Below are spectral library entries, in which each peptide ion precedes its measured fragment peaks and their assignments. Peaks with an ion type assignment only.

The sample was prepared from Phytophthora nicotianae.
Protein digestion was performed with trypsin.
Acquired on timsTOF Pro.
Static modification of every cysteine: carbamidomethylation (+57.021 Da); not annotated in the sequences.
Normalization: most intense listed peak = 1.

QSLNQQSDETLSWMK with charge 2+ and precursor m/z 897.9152
```
1794.839	1.000 (prec)
1466.671	0.038 (y12)
1224.563	0.025 (y10)
1096.505	0.063 (y9)
1009.467	0.025 (y8)
894.444	0.012 (y7)
769.349	0.012 (b7-NH3)
765.400	0.017 (y6)
682.315	0.027 (b6-NH3)
664.352	0.035 (y5)
571.285	0.011 (b5)
554.258	0.024 (b5-NH3)
551.268	0.029 (y4)
464.238	0.021 (y3)
```
Certainty: 90%